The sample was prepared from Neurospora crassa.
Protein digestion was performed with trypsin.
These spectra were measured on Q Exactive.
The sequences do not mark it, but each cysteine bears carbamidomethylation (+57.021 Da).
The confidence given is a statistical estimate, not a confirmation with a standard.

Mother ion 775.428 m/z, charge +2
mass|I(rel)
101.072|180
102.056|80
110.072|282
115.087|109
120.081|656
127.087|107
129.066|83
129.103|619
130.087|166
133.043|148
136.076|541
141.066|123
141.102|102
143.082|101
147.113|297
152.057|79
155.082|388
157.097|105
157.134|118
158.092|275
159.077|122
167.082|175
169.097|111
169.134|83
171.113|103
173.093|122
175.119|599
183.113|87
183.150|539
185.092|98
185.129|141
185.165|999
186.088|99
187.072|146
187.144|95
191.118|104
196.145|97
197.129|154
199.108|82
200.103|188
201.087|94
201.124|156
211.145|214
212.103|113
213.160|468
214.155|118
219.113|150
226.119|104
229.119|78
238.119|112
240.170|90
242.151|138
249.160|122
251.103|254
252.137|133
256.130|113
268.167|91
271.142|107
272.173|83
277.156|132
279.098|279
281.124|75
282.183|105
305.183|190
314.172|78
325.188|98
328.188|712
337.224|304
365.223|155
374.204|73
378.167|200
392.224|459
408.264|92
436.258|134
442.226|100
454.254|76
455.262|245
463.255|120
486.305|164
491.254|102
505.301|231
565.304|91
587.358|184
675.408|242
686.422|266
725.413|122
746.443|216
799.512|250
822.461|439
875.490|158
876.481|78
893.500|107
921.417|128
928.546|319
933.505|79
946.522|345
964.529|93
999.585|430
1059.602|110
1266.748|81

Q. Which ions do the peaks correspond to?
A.
ion	m/z
y1 +K	147.11
y3 +GT	305.18
y5 +IS	505.30
y7 +GL	675.41
y8 +A	746.44
y9 +E	875.49
y10 +A	946.52
y11 +L	1059.60
b2 +IV	213.16
b3 +D	328.19
b4 +Y	491.25
y1-18	129.10
y1-17	130.09
y4-18	374.20
a2	185.17
a4	463.26
internal AGL	242.15
internal LAE	314.17
internal VDY	378.17
immonium E	102.06
immonium Y	136.08

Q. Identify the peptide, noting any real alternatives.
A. IVDYLAEAGLISGTK
Reliability: confident

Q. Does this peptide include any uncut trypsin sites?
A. Missed cleavages: none.